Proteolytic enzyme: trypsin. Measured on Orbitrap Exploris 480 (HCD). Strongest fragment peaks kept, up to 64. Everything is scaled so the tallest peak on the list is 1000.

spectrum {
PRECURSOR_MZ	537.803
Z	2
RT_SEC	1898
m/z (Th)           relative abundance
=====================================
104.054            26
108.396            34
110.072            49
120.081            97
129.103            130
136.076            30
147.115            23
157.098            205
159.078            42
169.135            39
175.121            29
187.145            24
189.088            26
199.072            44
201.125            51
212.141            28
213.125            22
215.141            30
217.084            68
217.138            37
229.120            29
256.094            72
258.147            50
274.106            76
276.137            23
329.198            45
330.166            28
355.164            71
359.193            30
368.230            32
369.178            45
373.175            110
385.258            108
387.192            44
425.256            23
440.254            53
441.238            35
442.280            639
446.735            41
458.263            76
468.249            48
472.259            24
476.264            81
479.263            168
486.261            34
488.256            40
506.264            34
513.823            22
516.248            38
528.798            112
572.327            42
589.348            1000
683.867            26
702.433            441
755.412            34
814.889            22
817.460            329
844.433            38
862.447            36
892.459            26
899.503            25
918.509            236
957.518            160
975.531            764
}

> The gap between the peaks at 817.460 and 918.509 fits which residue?
Difference 101.049, in line with threonine (T) (residue mass 101.048).

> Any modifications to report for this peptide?
No, nothing to report.

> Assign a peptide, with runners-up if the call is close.
VGTDLFGPRI
Probability: 0.99

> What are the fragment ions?
ion	m/z
immonium F	120.081
a2	129.103
b2	157.098
internal GT	159.078
internal TD-CO	189.088
internal TD-H2O	199.072
internal DL-CO	201.125
internal TD	217.084
internal DL	229.120
internal GTD-H2O	256.094
b3	258.147
internal GTD	274.106
internal TDL	330.166
b4-H2O	355.164
y3-NH3	368.230
b4	373.175
y3	385.258
internal GTDL	387.192
y4-NH3	425.256
y4	442.280
a5	458.263
b5-H2O	468.249
b9^2+	472.259
y9-H2O^2+	479.263
b5	486.261
precursor-H2O^2+	528.798
y5-NH3	572.327
y5	589.348
y6	702.433
y7	817.460
y8	918.509
y9-H2O	957.518
y9	975.531

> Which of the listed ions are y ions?
y3, y4, y5, y6, y7, y8 and y9.